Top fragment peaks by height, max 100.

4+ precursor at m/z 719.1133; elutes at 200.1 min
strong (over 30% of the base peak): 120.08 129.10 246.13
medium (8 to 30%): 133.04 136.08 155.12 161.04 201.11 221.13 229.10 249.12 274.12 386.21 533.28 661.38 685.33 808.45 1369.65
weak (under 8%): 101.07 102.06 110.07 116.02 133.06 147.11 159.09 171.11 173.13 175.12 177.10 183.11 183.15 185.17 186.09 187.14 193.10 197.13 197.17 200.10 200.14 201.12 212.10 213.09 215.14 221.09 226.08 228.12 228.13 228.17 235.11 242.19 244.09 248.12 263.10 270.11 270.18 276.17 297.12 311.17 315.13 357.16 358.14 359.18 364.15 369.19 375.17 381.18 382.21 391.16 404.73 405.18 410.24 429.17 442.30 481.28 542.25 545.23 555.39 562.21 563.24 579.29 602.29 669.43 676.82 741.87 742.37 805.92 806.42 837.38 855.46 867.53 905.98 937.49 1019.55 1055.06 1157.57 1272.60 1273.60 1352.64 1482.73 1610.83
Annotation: y1 = 175.12; y3 = 386.21; y4 = 533.28; y5 = 661.38; y5^3 = 221.13; y6 = 808.45; y6^2 = 404.73; y7 = 937.49; y9 = 1157.57; y9^2 = 579.29; y10 = 1272.60; y11 = 1369.65; y11^2 = 685.33; y12 = 1482.73; y12^2 = 741.87; y13 = 1610.83; y13^2 = 805.92; y14^2 = 855.46; y15^2 = 905.98; y17^2 = 1019.55; y18^2 = 1055.06; b2 = 274.12; b3 = 375.17; y3-NH3 = 369.19; y11-NH3 = 1352.64; b3-H2O = 357.16; a1 = 133.04; a2 = 246.13; int(TV-CO) = 173.13; int(TV-H2O) = 183.11; int(AN) = 186.09; int(IT-CO) = 187.14; int(GY-CO) = 193.10; int(IT-H2O) = 197.13; int(QA) = 200.10; int(NL-CO) = 200.14; int(TV) = 201.12; int(PN) = 212.10; int(PD) = 213.09; int(IT) = 215.14; int(GY) = 221.09; int(NL) = 228.13; int(VK) = 228.17; int(FD-CO) = 235.11; int(KL) = 242.19; int(DQ) = 244.09; int(TF) = 249.12; int(FD) = 263.10; int(PDG) = 270.11; int(FK) = 276.17; int(DQA) = 315.13; int(TFD) = 364.15; int(FDQ) = 391.16; int(DQAN) = 429.17; int(LTVK) = 442.30; immonium Q = 101.07; immonium E = 102.06; immonium F = 120.08; immonium Y = 136.08; y12^2 13C = 742.37; y13^2 13C = 806.42; y10 13C = 1273.60
Likeliest peptide: C[Carbamidomethyl]ITFDQANLTVKLPDGYEFKFPNR - near certain
PTMs: carbamidomethylation on C1; Molecular formula: C131H197N33O38S; Calculated mass: 2872.4218 Da; Precursor error: +0.8 ppm; Share of listed intensity explained: 76%; Bond coverage: 17 of 23; Source protein: Galectin-1 (LGALS1, P09382); Protein positions: 89-112; Stretches of unproven order: C1-I2, F4-Q6, N8-L9, G16-Y17, P22-N23

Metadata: Biological source: Homo sapiens. The sample: material: peripheral blood mononuclear cells; treatment: inflammatory stimulation plus dexamethasone; extract: cytoplasmic proteins. Frag. method: HCD.